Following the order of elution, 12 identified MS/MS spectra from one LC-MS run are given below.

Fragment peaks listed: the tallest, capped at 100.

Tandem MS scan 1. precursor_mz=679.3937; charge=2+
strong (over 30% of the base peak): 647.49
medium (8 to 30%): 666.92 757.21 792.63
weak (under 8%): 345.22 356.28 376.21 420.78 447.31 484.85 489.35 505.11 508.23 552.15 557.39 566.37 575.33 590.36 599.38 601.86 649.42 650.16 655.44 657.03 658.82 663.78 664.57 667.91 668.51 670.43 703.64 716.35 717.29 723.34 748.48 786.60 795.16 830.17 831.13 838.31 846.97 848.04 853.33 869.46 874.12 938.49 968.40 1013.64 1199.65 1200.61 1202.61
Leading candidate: [TMT6plex]-DYM[Oxidation]ITLK[TMT6plex]
How sure: 0.90
Also possible: none close
Modifications: a TMT 6/10/11-plex tag on the N-terminus, oxidation on M3 and a TMT 6/10/11-plex tag on K7
Chemical formula: C56[13C]8H106N10[15N]2O17S
Precursor error: -0.0 ppm
Intensity explained: 8%
Bonds covered: 4 of 6
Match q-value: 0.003
Residues the ladder does not order: Y2-M3, T5-L6
Interpreted peaks: precursor-H2O²⁺ = 670.43, y1 = 376.21, y3 = 590.36, b3 = 655.44, b1 = 345.22

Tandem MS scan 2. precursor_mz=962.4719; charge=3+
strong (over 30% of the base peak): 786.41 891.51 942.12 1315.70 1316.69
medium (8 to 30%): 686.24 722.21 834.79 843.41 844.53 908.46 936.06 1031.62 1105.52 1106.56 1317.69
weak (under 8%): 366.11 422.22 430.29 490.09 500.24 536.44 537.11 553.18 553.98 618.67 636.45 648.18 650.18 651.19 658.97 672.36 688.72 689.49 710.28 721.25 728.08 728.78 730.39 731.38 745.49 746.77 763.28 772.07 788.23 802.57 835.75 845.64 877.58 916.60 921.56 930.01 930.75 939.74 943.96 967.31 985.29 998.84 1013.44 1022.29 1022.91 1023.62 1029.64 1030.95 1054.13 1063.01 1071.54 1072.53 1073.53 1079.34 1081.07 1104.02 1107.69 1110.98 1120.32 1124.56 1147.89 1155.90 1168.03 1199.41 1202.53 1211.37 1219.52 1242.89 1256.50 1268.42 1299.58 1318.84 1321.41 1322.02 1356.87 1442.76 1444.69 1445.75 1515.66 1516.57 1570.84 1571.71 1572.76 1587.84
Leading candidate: [TMT6plex]-EAYHLPMPMAAEPLPSSSVSGEEAR
How sure: 0.99
Also possible: none close
Modifications: a TMT 6/10/11-plex tag on the N-terminus
Chemical formula: C122[13C]4H198N31[15N]O41S2
Precursor error: +0.0 ppm
Intensity explained: 19%
Bonds covered: 7 of 24
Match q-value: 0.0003
Residues the ladder does not order: E1-L5, P6-M7, P8-A10, P15-R25
Interpreted peaks: y13 = 1315.70, y11 = 1105.52, y11 13C = 1106.56, b10²⁺ = 686.24, b5 or y24³⁺ = 843.41, b13²⁺ = 834.79, b7 = 1071.54, b7 13C = 1072.53, b12 = 1570.84, b12 13C = 1571.71, b7²⁺ = 536.44, y14 = 1444.69, b5²⁺ = 422.22

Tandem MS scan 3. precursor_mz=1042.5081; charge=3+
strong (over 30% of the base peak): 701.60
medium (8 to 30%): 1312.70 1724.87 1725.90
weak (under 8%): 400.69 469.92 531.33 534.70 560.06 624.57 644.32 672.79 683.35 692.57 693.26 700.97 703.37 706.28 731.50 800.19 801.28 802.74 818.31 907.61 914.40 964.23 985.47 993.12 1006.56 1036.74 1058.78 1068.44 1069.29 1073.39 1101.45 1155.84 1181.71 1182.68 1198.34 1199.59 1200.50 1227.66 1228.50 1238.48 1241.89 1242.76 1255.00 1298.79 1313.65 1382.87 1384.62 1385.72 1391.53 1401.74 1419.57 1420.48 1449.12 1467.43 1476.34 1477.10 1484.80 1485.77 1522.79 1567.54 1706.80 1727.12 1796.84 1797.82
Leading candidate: [TMT6plex]-DGESLSYSMLPLSDGPEGSSSRPQMIR
How sure: 0.99
Also possible: none close
Modifications: a TMT 6/10/11-plex tag on the N-terminus
Chemical formula: C128[13C]4H214N35[15N]O47S2
Precursor error: +0.5 ppm
Intensity explained: 72%
Bonds covered: 11 of 26
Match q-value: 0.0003
Residues the ladder does not order: D1-E3, S4-L5, Y7-S8, P11-D14, G15-E17, G18-S21, P23-I26
Interpreted peaks: y13²⁺ = 701.60, b14 = 1724.87, b14 13C = 1725.90, b10 = 1312.70, y13-H2O²⁺ = 692.57, y10²⁺ = 560.06, b10 13C = 1313.65, b9 = 1199.59, b26²⁺ = 1476.34, y17²⁺ = 907.61, b5 = 731.50, y5 = 644.32, y22²⁺ = 1198.34, b8 = 1068.44, b9 13C = 1200.50, b22²⁺ = 1241.89, y13 = 1401.74, b9-H2O = 1181.71, y18²⁺ = 964.23, y6²⁺ = 400.69, b6 = 818.31, b3 = 531.33, b9-H2O 13C = 1182.68, b8 13C = 1069.29

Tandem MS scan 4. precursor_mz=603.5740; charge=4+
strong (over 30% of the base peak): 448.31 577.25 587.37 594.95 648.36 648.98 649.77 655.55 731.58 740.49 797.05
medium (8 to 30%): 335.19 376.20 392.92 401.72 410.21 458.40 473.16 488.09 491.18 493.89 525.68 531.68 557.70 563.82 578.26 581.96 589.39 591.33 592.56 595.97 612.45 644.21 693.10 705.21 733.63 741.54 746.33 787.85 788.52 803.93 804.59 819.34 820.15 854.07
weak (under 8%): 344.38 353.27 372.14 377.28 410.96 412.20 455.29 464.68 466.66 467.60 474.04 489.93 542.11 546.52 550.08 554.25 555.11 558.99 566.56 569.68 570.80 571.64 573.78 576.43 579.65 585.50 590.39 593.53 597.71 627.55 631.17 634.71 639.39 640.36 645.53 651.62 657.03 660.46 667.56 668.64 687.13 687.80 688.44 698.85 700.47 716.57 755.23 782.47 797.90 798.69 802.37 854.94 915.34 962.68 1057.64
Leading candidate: [TMT6plex]-LMAALLHTNTPSINQELC[Carbamidomethyl]R
How sure: 0.99
Also possible: none close
Modifications: a TMT 6/10/11-plex tag on the N-terminus and carbamidomethylation on C18
Chemical formula: C100[13C]4H176N29[15N]O31S2
Precursor error: +0.2 ppm
Intensity explained: 31%
Bonds covered: 7 of 18
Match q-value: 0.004
Residues the ladder does not order: L1-T10, P11-S12, C18-R19
Interpreted peaks: b13²⁺ = 797.05, y3 = 448.31, b12²⁺ = 740.49, y4 = 577.25, b12-H2O²⁺ = 731.58, b10²⁺ = 648.36, y5 = 705.21, y6²⁺ = 410.21, y6 = 819.34, y4 13C = 578.26, y2 = 335.19, b14²⁺ = 854.07, y6 13C = 820.15

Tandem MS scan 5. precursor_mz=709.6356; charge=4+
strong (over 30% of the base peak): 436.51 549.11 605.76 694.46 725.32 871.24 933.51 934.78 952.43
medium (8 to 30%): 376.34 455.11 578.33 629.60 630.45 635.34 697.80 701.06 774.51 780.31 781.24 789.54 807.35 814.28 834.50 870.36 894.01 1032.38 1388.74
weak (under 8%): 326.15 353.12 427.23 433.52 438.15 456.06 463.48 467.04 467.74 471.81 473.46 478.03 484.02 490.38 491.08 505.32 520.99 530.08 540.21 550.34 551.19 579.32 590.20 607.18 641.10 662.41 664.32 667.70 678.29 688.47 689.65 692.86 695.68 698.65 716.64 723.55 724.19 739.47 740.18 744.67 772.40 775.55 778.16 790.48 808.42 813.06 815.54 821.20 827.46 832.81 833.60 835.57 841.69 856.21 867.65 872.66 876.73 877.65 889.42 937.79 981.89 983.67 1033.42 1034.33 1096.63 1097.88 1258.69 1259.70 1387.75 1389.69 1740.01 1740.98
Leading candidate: [TMT6plex]-FNVDEVPDIEPAALPQPPATEK[TMT6plex]
How sure: 0.99
Also possible: none close
Modifications: a TMT 6/10/11-plex tag on the N-terminus and a TMT 6/10/11-plex tag on K22
Chemical formula: C123[13C]8H205N27[15N]2O40
Precursor error: +0.9 ppm
Intensity explained: 53%
Bonds covered: 10 of 21
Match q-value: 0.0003
Residues the ladder does not order: F1-E5, P7-I9, P11-A13, P15-Q16, P18-T20
Interpreted peaks: y6²⁺ = 436.51, y12²⁺ = 725.32, b6 = 933.51, y16²⁺ = 952.43, y8²⁺ = 549.11, b10²⁺ = 694.46, y9²⁺ = 605.76, y13²⁺ = 789.54, b13²⁺ = 814.28, b5 = 834.50, y1 = 376.34, b14²⁺ = 870.36, y5 = 774.51, b10 = 1387.75, b5 13C = 835.57, y8 = 1096.63, b9 = 1258.69, b9 13C = 1259.70, b14 13C = 1740.98, b14 = 1740.01, y5 13C = 775.55, y2 = 505.32

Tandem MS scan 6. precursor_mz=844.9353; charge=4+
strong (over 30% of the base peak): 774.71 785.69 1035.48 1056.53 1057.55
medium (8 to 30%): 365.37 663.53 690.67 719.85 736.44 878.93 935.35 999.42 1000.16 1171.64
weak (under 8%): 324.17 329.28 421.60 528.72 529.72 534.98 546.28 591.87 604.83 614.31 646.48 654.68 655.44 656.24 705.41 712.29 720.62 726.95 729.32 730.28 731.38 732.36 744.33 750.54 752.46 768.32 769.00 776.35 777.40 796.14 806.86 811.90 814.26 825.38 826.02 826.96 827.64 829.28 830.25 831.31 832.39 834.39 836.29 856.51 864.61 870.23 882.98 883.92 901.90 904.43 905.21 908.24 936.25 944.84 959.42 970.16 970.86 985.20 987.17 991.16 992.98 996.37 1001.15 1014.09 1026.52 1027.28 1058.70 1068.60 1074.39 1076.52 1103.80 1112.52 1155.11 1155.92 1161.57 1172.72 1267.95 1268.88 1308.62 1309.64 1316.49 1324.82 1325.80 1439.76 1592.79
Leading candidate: [TMT6plex]-VREDLPEGTVIMWLEAHDPDLGQSGQVR
How sure: 0.99
Also possible: none close
Modifications: a TMT 6/10/11-plex tag on the N-terminus
Chemical formula: C144[13C]4H235N40[15N]O47S
Precursor error: +1.1 ppm
Intensity explained: 67%
Bonds covered: 16 of 27
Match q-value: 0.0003
Residues the ladder does not order: R2-E3, L5-E7, G8-V10, D20-L21, G22-Q23, S24-R28
Interpreted peaks: b18³⁺ = 774.71, y10 = 1056.53, b12²⁺ = 785.69, b16²⁺ or b26³⁺ = 1035.48, y10 13C = 1057.55, b13²⁺ = 878.93, b4²⁺ = 365.37, b10²⁺ = 663.53, b11²⁺ = 719.85, y11 = 1171.64, b17³⁺ = 736.44, y13²⁺ = 690.67, b15²⁺ = 999.42, b14²⁺ = 935.35, y24²⁺ = 1324.82, y7 = 731.38, y11 13C = 1172.72, b3 = 614.31, y12 = 1308.62, b4 = 729.32, y7 13C = 732.36, y12 13C = 1309.64, b7 = 1068.60, y5 = 546.28, y17²⁺ = 970.16, y21²⁺ = 1155.11, b17²⁺ = 1103.80, y9 = 959.42, b1 = 329.28

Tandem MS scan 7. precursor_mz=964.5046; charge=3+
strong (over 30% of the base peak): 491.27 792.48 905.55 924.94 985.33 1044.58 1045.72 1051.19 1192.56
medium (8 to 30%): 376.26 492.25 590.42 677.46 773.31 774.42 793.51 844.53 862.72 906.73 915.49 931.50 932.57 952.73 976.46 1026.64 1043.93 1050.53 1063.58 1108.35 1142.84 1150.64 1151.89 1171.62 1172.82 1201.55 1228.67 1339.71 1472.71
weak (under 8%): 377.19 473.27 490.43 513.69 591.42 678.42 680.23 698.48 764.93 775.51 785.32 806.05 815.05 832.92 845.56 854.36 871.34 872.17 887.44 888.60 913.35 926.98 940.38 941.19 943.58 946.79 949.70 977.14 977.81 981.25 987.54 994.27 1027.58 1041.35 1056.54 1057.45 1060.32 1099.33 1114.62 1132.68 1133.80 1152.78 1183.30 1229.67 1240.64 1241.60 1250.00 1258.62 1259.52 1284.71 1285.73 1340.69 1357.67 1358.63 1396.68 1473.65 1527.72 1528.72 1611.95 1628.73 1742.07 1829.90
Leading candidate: [TMT6plex]-VEEGEASLPSPAMTLSSAIDSVDK[TMT6plex]
How sure: 0.99
Also possible: none close
Modifications: a TMT 6/10/11-plex tag on the N-terminus and a TMT 6/10/11-plex tag on K24
Chemical formula: C118[13C]8H209N27[15N]2O45S
Precursor error: +1.1 ppm
Intensity explained: 65%
Bonds covered: 17 of 23
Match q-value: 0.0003
Residues the ladder does not order: V1-E5, P9-S10, P11-A12
Interpreted peaks: b8 = 1044.58, y2 = 491.27, b8 13C = 1045.72, b18-H2O²⁺ = 985.33, y16²⁺ = 924.94, y6 = 905.55, y5 = 792.48, b21²⁺ = 1151.89, b15-H2O²⁺ = 862.72, b19²⁺ = 1050.53, y1 = 376.26, y4 = 677.46, b7 = 931.50, b8-H2O = 1026.64, b22²⁺ = 1201.55, y6 13C = 906.73, y3 = 590.42, b21-H2O²⁺ = 1142.84, b6 = 844.53, b10 = 1228.67, y9 = 1150.64, y7 = 976.46, y2 13C = 492.25, b20²⁺ = 1108.35, y5-H2O = 774.42, b5 = 773.31, y8 = 1063.58, b7 13C = 932.57, y5 13C = 793.51, y17²⁺ = 981.25, b23²⁺ = 1258.62, b10 13C = 1229.67, b14²⁺ = 815.05, b6 13C = 845.56, b13 = 1527.72, y4 13C = 678.42, b8-H2O 13C = 1027.58, y19²⁺ = 1060.32, y1 13C = 377.19, b12 = 1396.68, y2-H2O = 473.27, y9-H2O = 1132.68, y5-H2O 13C = 775.51, b15 = 1742.07, b13 13C = 1528.72, y3 13C = 591.42

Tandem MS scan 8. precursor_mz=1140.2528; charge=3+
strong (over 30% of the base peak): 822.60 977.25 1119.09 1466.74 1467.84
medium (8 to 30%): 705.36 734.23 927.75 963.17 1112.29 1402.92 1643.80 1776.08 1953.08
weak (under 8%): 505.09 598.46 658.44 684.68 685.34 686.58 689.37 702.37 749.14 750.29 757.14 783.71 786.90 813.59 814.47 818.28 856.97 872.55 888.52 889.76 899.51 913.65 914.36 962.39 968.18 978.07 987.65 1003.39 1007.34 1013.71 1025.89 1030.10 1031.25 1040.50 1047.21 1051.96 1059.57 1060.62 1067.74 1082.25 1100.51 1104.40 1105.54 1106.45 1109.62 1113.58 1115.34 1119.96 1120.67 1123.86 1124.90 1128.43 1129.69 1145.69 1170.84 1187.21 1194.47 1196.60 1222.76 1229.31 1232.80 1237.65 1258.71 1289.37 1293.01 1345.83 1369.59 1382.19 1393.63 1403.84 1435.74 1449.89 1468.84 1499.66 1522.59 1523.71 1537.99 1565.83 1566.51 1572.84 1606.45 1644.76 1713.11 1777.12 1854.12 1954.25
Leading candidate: [TMT6plex]-DISILQC[Carbamidomethyl]HGDC[Carbamidomethyl]DPLVPLM[Oxidation]FGSLTVEK[TMT6plex]
How sure: 0.99
Also possible: none close
Modifications: a TMT 6/10/11-plex tag on the N-terminus, carbamidomethylation on C7, carbamidomethylation on C11, oxidation on M18 and a TMT 6/10/11-plex tag on K26
Chemical formula: C144[13C]8H246N34[15N]2O46S3
Precursor error: -0.7 ppm
Intensity explained: 54%
Bonds covered: 11 of 25
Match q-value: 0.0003
Residues the ladder does not order: I2-I4, L5-Q6, G9-D12, P13-L14, P16-L17, F19-L22, T23-K26
Interpreted peaks: b15²⁺ = 977.25, b12²⁺ = 822.60, y11 = 1466.74, y11 13C = 1467.84, b14²⁺ = 927.75, b12 = 1643.80, y14 = 1776.08, y18²⁺ = 1112.29, y11²⁺ = 734.23, y4 = 705.36, b15 = 1953.08, y14 13C = 1777.12, b12 13C = 1644.76, b6 = 899.51, b8 = 1196.60, y8 = 1109.62, b4 = 658.44, y12 = 1565.83, b15 13C = 1954.25, b7 = 1059.57, y25²⁺ = 1537.99, b17²⁺ = 1082.25

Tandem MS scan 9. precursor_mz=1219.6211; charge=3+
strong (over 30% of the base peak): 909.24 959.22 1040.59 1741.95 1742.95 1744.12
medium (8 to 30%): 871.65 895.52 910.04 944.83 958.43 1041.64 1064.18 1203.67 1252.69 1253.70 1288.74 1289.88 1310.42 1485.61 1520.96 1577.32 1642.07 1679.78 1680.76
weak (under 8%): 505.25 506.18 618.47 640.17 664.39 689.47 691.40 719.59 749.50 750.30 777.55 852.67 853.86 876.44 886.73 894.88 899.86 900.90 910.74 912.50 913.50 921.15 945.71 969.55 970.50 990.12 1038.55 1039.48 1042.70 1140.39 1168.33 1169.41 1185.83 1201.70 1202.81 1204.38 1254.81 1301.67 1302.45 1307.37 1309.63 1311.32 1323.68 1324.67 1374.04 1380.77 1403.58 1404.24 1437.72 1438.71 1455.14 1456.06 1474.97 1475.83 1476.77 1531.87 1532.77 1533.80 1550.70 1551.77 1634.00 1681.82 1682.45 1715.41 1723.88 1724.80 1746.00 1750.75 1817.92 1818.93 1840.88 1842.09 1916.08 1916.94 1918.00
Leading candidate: [TMT6plex]-YLNEYGAPDAGGLEHVPLGWSYWYALEK[TMT6plex]
How sure: 0.99
Also possible: none close
Modifications: a TMT 6/10/11-plex tag on the N-terminus and a TMT 6/10/11-plex tag on K28
Chemical formula: C168[13C]8H248N36[15N]2O47
Precursor error: +0.6 ppm
Intensity explained: 41%
Bonds covered: 18 of 27
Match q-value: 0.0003
Residues the ladder does not order: Y1-E4, P8-D9, L13-E14, P17-L18, G19-W20, L26-K28
Interpreted peaks: b15²⁺ = 909.24, y12 = 1741.95, b7 = 1040.59, b16²⁺ = 958.43, b9 = 1252.69, b14 13C = 1680.76, b7 13C = 1041.64, b14 = 1679.78, b22²⁺ = 1310.42, y8 = 1288.74, y12²⁺ = 871.65, b5-NH3 = 895.52, y8 13C = 1289.88, y5 = 852.67, b13-H2O = 1532.77, y6 = 1038.55, y4 = 689.47, y10 = 1531.87, b5 = 912.50, b4 = 749.50, y6 13C = 1039.48, b6 = 969.55, y5 13C = 853.86, b6 13C = 970.50, b16 = 1916.08, b10 = 1323.68, b11 = 1380.77, y3 = 618.47, b5 13C = 913.50, y7 = 1201.70, b12 = 1437.72

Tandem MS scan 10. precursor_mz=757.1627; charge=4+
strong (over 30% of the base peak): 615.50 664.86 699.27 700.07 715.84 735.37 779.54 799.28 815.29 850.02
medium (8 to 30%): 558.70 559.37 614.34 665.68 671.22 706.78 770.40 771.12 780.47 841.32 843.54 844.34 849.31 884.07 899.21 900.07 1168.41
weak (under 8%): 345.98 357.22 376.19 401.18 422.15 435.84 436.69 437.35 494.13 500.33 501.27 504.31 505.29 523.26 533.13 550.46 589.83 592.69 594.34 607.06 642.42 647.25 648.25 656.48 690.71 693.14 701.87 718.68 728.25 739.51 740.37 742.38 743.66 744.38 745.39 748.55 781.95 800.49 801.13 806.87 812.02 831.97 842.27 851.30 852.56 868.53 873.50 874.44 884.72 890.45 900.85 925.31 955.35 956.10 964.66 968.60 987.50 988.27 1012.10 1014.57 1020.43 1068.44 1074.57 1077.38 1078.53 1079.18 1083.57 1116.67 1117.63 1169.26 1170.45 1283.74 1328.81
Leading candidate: [TMT6plex]-QAAM[Oxidation]ILNELVTGAAGLEVEDLHEK[TMT6plex]
How sure: 0.99
Also possible: none close
Modifications: a TMT 6/10/11-plex tag on the N-terminus, oxidation on M4 and a TMT 6/10/11-plex tag on K24
Chemical formula: C126[13C]8H223N31[15N]2O43S
Precursor error: +0.3 ppm
Intensity explained: 51%
Bonds covered: 13 of 23
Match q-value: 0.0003
Residues the ladder does not order: Q1-M4, G12-A13, E17-L21, H22-E23
Interpreted peaks: y13²⁺ = 799.28, b12-H2O²⁺ or y11²⁺ = 735.37, b14²⁺ = 815.29, y10²⁺ = 699.27, b13²⁺ = 779.54, b9²⁺ = 615.50, b10²⁺ = 664.86, y15²⁺ = 899.21, y9²⁺ = 671.22, y14²⁺ = 849.31, y12²⁺ or b13-H2O²⁺ = 770.40, y8²⁺ = 614.34, b15²⁺ = 843.54, b6 = 873.50, b7 = 987.50, y3 = 642.42, y1 = 376.19, b6 13C = 874.44, b4 = 647.25, b5-H2O = 742.38, b8 = 1116.67, b10 = 1328.81

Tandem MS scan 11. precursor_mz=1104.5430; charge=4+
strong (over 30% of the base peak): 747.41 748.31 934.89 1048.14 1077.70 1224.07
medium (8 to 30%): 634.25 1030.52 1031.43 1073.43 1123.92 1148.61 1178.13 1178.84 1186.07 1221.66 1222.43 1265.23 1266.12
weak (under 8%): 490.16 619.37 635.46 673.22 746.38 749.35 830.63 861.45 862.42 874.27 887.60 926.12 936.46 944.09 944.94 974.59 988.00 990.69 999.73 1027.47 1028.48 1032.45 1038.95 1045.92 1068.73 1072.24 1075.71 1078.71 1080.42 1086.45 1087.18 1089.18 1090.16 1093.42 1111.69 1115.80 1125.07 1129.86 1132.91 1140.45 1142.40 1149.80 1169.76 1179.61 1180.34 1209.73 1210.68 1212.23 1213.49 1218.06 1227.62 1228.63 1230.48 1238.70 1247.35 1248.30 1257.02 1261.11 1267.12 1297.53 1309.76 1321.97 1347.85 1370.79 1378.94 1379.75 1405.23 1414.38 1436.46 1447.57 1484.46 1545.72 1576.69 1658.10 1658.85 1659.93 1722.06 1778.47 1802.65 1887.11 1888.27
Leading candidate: [TMT6plex]-C[Carbamidomethyl]MLLPWAPTDMLDLSSC[Carbamidomethyl]TPEPPAEHYQAILEENK[TMT6plex]
How sure: 0.99
Also possible: none close
Modifications: a TMT 6/10/11-plex tag on the N-terminus, carbamidomethylation on C1, carbamidomethylation on C17 and a TMT 6/10/11-plex tag on K34
Chemical formula: C189[13C]8H306N44[15N]2O60S4
Precursor error: +0.7 ppm
Intensity explained: 26%
Bonds covered: 12 of 33
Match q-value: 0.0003
Residues the ladder does not order: C1-L3, P5-W6, A7-M11, D13-L14, C17-A28, L30-E31, N33-K34
Interpreted peaks: b4 = 747.41, y30³⁺ = 1224.07, b6 = 1030.52, y19²⁺ = 1221.66, y26³⁺ or a7 = 1073.43, y18²⁺ = 1178.13, b3 = 634.25, y20²⁺ = 1265.23, b6 13C = 1031.43, b12 = 1658.85, y5 = 861.45, y6 = 974.59, y3 = 619.37, y2 = 490.16, b12 13C = 1659.93, b11 = 1545.72

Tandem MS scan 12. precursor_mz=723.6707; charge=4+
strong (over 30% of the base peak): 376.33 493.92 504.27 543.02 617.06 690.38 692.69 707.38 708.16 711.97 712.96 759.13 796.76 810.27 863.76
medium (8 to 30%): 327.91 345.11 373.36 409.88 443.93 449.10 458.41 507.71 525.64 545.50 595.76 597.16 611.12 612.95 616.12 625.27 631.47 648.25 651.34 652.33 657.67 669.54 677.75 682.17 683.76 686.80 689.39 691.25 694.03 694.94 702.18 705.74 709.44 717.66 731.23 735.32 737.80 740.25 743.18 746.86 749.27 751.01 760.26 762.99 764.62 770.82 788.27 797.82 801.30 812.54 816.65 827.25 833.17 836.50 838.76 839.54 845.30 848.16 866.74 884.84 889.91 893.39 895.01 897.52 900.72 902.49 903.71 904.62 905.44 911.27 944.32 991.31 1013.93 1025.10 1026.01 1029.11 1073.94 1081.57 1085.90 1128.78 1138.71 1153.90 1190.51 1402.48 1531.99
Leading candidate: [TMT6plex]-QYAPLLAVFSSQGQSELILLQK[TMT6plex]
How sure: 0.90
Also possible: none close
Modifications: a TMT 6/10/11-plex tag on the N-terminus and a TMT 6/10/11-plex tag on K22
Chemical formula: C128[13C]8H221N29[15N]2O37
Precursor error: -1.3 ppm
Intensity explained: 20%
Bonds covered: 7 of 21
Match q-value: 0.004
Residues the ladder does not order: Q1-P4, L5-A7, V8-G13, Q14-L17
Interpreted peaks: y1 = 376.33, y2 = 504.27, b9²⁺ or y3 = 617.06, b7²⁺ = 493.92, b13²⁺ = 796.76, b12-H2O²⁺ = 759.13, b4 = 689.39, b6-H2O = 897.52, b17²⁺ = 1025.10, b18²⁺ = 1081.57

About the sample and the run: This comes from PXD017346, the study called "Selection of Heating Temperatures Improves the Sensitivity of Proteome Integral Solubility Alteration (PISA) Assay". The origin of the sample is Homo sapiens. Lysates reduced (TCEP), alkylated (iodoacetamide), SP3 on-bead Lys-C/trypsin digestion, TMT labelling, pooling, high-pH reversed-phase fractionation into 24 fractions; LC-MS/MS with FAIMS on Orbitrap Fusion. Recorded for this sample: material: cell line lysate. Peptides were produced with trypsin as the protease. Which instrument and fragmentation? Orbitrap Fusion and CID. Expect fragment mass errors of up to 0.5 m/z.